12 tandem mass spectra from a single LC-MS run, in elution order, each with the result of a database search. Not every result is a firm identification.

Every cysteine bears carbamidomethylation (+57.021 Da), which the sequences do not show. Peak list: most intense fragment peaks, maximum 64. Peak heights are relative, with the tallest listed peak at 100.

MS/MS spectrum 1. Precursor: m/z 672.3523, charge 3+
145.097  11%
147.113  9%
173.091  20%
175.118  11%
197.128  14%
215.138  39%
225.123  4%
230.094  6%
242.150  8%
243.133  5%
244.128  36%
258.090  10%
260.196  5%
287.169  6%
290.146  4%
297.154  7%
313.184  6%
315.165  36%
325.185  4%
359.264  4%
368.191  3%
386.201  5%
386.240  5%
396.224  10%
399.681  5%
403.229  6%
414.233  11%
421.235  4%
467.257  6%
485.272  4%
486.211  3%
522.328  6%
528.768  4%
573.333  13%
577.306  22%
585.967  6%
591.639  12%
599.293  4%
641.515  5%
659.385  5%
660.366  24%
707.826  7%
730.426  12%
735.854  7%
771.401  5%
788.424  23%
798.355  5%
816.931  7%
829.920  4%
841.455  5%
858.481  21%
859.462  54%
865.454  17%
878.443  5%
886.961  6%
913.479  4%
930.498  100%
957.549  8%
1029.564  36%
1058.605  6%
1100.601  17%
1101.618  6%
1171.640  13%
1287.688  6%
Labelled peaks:
y1	147.11
y2	260.20
y3	359.26
y4	522.33
y5	659.39
y6	730.43
y7	858.48
y8	957.55
y9	1058.61
y15++	886.96
y15+++	591.64
b2	243.13
y7-NH3	841.46
y7-NH3++	421.24
y14-NH3++	829.92
b2-H2O	225.12
a2	215.14
Peptide matches: {"ELPCGK[+43.0058]TQTVQAHYVLK": 0.65, "[+43.0058]-ELPCGKTQTVQAHYVLK": 0.10}

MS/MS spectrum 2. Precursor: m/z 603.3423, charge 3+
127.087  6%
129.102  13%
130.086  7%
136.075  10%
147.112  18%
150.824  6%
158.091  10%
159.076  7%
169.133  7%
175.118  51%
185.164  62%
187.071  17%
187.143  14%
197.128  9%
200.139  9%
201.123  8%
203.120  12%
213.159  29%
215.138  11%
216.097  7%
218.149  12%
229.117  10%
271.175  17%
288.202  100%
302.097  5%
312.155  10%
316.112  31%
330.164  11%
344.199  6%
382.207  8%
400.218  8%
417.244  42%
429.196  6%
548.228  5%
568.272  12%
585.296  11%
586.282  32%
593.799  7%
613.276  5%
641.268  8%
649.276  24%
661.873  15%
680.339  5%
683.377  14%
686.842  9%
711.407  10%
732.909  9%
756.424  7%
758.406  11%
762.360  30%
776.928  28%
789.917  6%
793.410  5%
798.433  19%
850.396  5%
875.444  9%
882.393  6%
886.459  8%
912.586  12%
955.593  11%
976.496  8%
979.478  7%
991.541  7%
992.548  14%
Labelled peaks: none
Peptide matches: no peptide assigned

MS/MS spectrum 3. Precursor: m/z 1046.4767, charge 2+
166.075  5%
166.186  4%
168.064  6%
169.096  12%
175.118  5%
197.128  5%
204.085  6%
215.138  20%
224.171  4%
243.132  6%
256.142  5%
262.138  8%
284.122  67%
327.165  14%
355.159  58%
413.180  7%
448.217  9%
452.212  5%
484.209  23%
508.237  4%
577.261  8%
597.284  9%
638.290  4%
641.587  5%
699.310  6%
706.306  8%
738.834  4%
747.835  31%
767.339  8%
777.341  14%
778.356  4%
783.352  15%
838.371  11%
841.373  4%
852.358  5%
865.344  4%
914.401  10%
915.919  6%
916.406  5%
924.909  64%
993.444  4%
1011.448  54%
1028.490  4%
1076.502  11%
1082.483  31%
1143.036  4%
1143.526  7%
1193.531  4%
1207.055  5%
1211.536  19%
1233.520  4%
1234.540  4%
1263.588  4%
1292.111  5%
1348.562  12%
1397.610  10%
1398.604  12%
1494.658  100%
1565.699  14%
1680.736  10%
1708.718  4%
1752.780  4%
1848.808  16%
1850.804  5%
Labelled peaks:
y2	262.14
y3	448.22
y4	577.26
y5	706.31
y6	777.34
y7	914.40
y8	1011.45
y9	1082.48
y10	1211.54
y11	1397.61
y11++	699.31
y12	1494.66
y12++	747.84
y13	1565.70
y13++	783.35
y14	1680.74
y16	1848.81
y16++	924.91
b2	243.13
b6	597.28
y8-H2O	993.44
y10-H2O	1193.53
y12-H2O++	738.83
y16-H2O++	915.92
y16-NH3++	916.41
b5-H2O	508.24
a2	215.14
int(PA)	169.10
int(PAD)	284.12
int(PADA)	355.16
int(PWE)	413.18
int(PADAP)	452.21
int(PADAPW)	638.29
y11 M+1	1398.60
Peptide matches: {"EIPADAPWEAPHAEEWDK as its M+1 isotope": 0.99}
PTMs: none
Calculated monoisotopic mass: 2089.9381 Da
Share of listed intensity explained: 77%
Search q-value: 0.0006

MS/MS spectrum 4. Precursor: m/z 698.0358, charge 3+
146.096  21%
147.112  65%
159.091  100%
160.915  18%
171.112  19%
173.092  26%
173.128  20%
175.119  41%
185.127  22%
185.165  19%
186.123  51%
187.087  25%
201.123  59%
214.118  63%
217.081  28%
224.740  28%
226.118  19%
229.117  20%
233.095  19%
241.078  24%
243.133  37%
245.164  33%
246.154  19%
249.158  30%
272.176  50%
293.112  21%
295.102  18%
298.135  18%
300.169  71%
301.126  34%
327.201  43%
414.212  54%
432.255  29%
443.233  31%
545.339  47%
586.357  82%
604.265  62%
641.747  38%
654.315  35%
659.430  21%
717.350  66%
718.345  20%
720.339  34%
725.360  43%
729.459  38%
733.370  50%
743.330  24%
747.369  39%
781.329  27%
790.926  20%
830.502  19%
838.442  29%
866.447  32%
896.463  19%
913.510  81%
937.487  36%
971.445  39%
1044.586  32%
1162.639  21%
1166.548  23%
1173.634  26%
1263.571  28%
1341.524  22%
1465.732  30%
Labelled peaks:
y1	175.12
y2	246.15
y4	432.26
y5	545.34
y7	729.46
y8	830.50
y12	1162.64
b2	243.13
y18-H2O++	866.45
Peptide matches: {"IEVNESGTVASSSTAIIVSAR as its M+1 isotope": 0.90}
PTMs: none
Calculated monoisotopic mass: 2090.0855 Da
Share of listed intensity explained: 12%
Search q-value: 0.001

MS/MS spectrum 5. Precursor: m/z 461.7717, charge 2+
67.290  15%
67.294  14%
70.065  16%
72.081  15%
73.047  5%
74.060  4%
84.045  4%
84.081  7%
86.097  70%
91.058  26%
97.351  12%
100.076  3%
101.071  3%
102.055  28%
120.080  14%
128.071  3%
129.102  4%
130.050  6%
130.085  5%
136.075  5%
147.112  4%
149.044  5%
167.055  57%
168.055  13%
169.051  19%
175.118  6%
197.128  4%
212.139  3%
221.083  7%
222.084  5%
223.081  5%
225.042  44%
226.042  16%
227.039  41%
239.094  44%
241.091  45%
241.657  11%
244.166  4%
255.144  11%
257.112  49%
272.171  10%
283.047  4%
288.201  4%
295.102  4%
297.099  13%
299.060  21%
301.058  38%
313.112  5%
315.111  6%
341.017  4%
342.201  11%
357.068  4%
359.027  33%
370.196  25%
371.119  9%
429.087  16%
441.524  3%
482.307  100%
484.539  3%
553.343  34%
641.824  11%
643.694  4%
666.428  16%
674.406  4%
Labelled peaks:
y1	175.12
y2	272.17
y4	482.31
y4++	241.66
y5	553.34
y6	666.43
b1	128.07
b2	257.11
b3	370.20
y2-NH3	255.14
a1	100.08
a3	342.20
immonium P	70.07
immonium V	72.08
immonium E-H2O	84.05
immonium L/I	86.10
immonium E	102.06
Peptide matches: {"[+27.9949]-VELAPLPR": 0.85}
PTMs: formylation on the N-terminus
Calculated monoisotopic mass: 921.5284 Da
Share of listed intensity explained: 40%
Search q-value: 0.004

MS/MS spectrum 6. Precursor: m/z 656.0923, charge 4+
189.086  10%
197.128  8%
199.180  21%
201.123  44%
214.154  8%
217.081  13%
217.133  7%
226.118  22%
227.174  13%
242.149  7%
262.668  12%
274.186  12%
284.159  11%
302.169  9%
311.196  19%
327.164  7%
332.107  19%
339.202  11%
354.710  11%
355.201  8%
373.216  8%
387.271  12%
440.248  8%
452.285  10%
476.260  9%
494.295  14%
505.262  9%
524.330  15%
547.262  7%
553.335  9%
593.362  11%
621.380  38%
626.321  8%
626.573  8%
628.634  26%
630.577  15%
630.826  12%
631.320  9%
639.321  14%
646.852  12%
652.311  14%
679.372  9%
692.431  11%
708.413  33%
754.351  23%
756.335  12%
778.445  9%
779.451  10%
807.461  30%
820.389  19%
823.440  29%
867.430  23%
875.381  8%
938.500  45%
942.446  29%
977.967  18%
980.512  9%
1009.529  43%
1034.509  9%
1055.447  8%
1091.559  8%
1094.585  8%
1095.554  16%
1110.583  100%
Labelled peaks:
y2	274.19
y3	387.27
y4	524.33
y4++	262.67
y5	621.38
y5++	311.20
y6	708.41
y6++	354.71
y7	823.44
y8	1009.53
y8++	505.26
y12++	756.34
y13++	820.39
y13+++	547.26
y15++	942.45
y15+++	628.63
y16++	977.97
y16+++	652.31
y17++	1034.51
y21++++	630.58
b3	327.16
b4	440.25
b5	553.34
int(PQL)	339.20
int(PQLL)	452.29
y21++++ M+1	630.83
Peptide matches: {"TPQLLIAPFKEEDEWDSPHIVR as its M+1 isotope": 0.99}
PTMs: none
Calculated monoisotopic mass: 2619.3333 Da
Share of listed intensity explained: 42%
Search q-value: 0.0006
From protein: procollagen-proline 4-dioxygenase (P4HA2, A0A8C0QLQ2)
Location: 319-340
Species: Canis lupus

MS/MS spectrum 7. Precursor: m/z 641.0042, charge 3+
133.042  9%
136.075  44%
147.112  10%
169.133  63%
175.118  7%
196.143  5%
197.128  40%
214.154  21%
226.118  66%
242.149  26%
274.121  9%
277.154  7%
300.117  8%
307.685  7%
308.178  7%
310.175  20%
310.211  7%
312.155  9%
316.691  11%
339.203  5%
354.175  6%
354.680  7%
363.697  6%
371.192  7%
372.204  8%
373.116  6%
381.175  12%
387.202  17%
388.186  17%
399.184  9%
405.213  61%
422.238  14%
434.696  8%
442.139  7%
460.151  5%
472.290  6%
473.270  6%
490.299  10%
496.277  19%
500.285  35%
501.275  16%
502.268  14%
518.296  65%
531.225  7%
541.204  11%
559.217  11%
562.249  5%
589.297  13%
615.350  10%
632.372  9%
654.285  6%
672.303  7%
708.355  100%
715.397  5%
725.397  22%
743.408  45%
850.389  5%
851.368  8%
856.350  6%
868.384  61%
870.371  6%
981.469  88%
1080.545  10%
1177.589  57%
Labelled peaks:
y1	147.11
y2	310.18
y4	496.28
y6	708.36
y6++	354.68
y7	868.38
y7++	434.70
y8	981.47
y9	1080.55
y10	1177.59
y10++	589.30
b2	242.15
b3	405.21
b4	518.30
b5	615.35
b6	743.41
b3-H2O	387.20
b3-NH3	388.19
b4-H2O	500.29
b4-NH3	501.28
b6-H2O	725.40
a2	214.15
a4	490.30
int(PV-CO)	169.13
int(PV)	197.13
int(PQ)	226.12
int(IC)	274.12
int(IY)	277.15
int(PDS)	300.12
int(PVI)	310.21
int(LPQ)	339.20
int(CPD)	373.12
int(PDSV)	399.18
int(PQPV)	422.24
int(CPDS)	460.15
int(YLPQ)	502.27
int(PDSVY)	562.25
immonium C(cam)	133.04
immonium Y	136.08
Peptide matches: {"QIYLPQPVICPDSVYK as its M+1 isotope": 0.99}
PTMs: only the fixed ones
Calculated monoisotopic mass: 1918.9863 Da
Share of listed intensity explained: 85%
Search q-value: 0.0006
From protein: Discoidin domain-containing receptor 2 (DDR2, A0A8C0S5T8)
Location: 868-883
Species: Canis lupus

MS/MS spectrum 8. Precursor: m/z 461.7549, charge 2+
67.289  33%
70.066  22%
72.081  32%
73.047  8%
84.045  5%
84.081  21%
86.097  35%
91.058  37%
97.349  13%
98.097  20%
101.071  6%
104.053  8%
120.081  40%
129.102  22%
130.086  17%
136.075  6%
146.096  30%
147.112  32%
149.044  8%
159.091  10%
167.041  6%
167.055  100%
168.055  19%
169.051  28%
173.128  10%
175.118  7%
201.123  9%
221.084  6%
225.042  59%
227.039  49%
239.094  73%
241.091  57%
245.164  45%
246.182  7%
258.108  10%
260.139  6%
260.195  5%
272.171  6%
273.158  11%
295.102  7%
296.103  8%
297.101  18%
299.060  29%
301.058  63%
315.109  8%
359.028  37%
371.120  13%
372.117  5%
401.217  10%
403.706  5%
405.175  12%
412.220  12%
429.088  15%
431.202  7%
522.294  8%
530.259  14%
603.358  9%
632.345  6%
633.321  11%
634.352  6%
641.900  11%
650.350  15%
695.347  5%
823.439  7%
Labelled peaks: none
Peptide matches: unassigned

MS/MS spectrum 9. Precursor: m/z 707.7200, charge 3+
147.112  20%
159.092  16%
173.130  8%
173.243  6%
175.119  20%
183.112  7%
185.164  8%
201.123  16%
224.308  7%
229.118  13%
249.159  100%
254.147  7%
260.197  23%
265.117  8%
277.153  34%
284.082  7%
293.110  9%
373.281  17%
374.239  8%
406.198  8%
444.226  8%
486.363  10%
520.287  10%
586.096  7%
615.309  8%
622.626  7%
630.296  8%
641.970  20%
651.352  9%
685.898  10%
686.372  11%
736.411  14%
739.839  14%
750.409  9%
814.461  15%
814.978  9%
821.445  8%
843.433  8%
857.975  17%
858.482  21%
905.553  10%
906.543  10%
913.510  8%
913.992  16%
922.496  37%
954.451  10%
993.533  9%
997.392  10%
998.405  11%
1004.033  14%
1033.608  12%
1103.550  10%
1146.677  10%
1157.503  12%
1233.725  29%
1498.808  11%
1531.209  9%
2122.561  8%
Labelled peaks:
y1	147.11
y2	260.20
y3	373.28
y4	486.36
y8	905.55
y9	1033.61
y10	1146.68
y11	1233.73
y12++	685.90
y13++	736.41
y15++	814.46
y16++	857.98
y17++	922.50
y18++	1004.03
b2	277.15
b3	406.20
y17-H2O++	913.51
y17-NH3++	913.99
a2	249.16
int(VT-CO)	173.13
int(VT-H2O)	183.11
int(VT)	201.12
int(YE-CO)	265.12
int(YE)	293.11
y16++ M+1	858.48
Peptide matches: {"LYESGVTHSLQSNFALLLK as its M+1 isotope": 0.99}
PTMs: none
Calculated monoisotopic mass: 2119.1314 Da
Share of listed intensity explained: 59%
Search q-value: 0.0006

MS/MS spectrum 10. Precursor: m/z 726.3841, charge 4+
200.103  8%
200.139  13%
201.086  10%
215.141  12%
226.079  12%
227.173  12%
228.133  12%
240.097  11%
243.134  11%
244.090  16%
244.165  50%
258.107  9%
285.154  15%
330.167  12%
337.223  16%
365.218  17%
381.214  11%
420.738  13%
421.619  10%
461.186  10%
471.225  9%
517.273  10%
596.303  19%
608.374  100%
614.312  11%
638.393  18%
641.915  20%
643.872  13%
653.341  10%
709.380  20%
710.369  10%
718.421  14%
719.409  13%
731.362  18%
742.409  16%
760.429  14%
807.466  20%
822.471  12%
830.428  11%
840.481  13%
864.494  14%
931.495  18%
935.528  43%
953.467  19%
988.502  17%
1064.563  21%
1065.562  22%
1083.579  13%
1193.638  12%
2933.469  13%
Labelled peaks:
y2	244.17
y6	608.37
y8	807.47
y10	935.53
y11	1064.56
b2	228.13
b6	614.31
b8	840.48
b10	1083.58
y7-NH3	719.41
b4-NH3	381.21
b6-H2O	596.30
b7-H2O	709.38
b7-NH3	710.37
b8-H2O	822.47
b10-H2O	1065.56
a2	200.14
int(AQ)	200.10
int(EN-H2O)	226.08
int(LL)	227.17
int(EQ-H2O)	240.10
int(EL)	243.13
int(EN)	244.09
int(EQ)	258.11
int(VGQ)	285.15
int(SEL)	330.17
int(PGPI)	365.22
Peptide matches: {"QVAVSELLENVGQVNEQEGAAQPGPIPK as its M+1 isotope": 0.85}
PTMs: none
Calculated monoisotopic mass: 2900.4880 Da
Share of listed intensity explained: 63%
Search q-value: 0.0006

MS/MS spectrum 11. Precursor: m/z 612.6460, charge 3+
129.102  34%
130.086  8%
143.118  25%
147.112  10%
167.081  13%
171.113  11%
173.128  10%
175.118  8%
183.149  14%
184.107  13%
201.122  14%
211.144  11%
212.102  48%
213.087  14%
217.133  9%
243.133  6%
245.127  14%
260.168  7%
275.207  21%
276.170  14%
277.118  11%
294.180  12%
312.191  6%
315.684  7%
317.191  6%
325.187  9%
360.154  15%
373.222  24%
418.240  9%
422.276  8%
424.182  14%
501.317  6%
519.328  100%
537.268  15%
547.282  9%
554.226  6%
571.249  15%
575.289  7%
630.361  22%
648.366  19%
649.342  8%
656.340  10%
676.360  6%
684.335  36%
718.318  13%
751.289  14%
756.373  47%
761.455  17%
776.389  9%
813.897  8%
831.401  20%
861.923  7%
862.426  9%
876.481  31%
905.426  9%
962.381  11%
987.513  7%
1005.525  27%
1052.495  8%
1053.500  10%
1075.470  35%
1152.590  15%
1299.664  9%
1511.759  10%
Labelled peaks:
y1	175.12
y3	317.19
y4	418.24
y5	547.28
y7	776.39
y8	905.43
y9	1052.50
b2	171.11
a2	143.12
y9 M+1	1053.50
Peptide matches: {"GISDPLTVFEQTETAAR as its M+1 isotope": 0.90}
PTMs: none
Calculated monoisotopic mass: 1833.9109 Da
Share of listed intensity explained: 10%
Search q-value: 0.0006
From protein: Alkylglycerone-phosphate synthase (AGPS, A0A8C0SXK7)
Location: 619-635
Species: Canis lupus

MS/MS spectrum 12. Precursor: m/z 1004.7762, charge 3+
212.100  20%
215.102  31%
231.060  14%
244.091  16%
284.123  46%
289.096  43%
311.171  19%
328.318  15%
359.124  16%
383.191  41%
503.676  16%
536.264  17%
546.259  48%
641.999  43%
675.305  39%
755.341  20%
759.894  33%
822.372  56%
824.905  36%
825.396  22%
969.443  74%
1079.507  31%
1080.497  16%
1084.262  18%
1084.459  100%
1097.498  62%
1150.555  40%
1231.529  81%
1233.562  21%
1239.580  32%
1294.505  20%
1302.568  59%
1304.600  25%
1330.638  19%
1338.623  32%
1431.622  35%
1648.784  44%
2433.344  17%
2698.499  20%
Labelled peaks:
y4	546.26
y5	675.31
y6	822.37
y7	969.44
y8	1084.46
y9	1231.53
y10	1302.57
y11	1431.62
b2	215.10
b10	1079.51
b11	1150.56
b3-H2O	284.12
b4-H2O	383.19
int(DD)	231.06
int(QD)	244.09
Peptide matches: {"DVSVLDAHNQAQDDAEAFDFFEQQDR as its M+2 isotope": 0.90}
PTMs: none
Calculated monoisotopic mass: 3009.3013 Da
Share of listed intensity explained: 53%
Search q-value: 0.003

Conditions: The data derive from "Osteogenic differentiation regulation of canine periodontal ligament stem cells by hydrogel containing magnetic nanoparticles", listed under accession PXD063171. Source organism: Canis lupus lupus. The study tests whether an injectable silk fibroin hydrogel containing magnetic nanohydroxyapatite and/or osteogenic growth peptide promotes osteogenic differentiation of canine periodontal ligament stem cells. Proteomics of cells cultured with the different hydrogel formulations was used to identify the signalling pathways involved. Proteins extracted in urea/TEAB with protease inhibitor (EasyPep kit), reduced with TCEP, alkylated with iodoacetamide, digested 3 h, cleaned up, dried and resuspended in 0.1% formic acid; analysed on a Q Exactive. Conditions of this sample: material: periodontal ligament stem cells. The sample was digested using trypsin. Acquired on Q Exactive.